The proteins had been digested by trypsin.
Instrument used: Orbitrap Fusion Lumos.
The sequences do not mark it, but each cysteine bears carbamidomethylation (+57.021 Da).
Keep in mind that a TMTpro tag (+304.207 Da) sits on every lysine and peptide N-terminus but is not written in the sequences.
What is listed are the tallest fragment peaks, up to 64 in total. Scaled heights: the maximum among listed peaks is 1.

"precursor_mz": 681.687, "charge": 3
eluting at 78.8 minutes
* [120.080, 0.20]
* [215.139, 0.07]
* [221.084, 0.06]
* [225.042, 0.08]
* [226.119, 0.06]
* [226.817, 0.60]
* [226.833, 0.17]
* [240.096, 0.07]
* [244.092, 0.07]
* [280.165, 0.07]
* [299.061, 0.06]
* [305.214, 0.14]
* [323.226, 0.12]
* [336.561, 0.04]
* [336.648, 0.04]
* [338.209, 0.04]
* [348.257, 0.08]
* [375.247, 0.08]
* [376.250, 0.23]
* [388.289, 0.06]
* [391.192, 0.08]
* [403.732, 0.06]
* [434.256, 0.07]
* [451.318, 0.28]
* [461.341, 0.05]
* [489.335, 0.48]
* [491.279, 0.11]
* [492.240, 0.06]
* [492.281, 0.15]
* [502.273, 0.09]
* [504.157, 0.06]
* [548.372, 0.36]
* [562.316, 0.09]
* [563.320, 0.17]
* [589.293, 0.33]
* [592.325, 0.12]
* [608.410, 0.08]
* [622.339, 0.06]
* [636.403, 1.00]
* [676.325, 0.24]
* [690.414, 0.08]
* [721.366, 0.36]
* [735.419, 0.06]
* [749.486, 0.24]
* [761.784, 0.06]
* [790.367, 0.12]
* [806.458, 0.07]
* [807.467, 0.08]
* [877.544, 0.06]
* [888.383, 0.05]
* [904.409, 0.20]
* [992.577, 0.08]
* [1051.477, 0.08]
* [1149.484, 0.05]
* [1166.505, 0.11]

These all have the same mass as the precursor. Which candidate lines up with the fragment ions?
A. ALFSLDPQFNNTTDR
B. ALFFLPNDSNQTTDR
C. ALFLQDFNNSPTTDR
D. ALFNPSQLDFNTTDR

Choice C (ALFLQDFNNSPTTDR). For the b and y ions, the match counts are 5 for A, 5 for B, 14 for C and 5 for D.

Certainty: firm
What each peak is:
391.192 y3
492.240 y4
589.293 y5
676.325 y6
790.367 y7
904.409 y8
1051.477 y9
1166.505 y10
376.250 b1
489.335 b2
636.403 b3
749.486 b4
877.544 b5
992.577 b6
1149.484 y10-NH3
348.257 a1
461.341 a2
608.410 a3
244.092 int. QD
120.080 F immonium
305.214 tag ion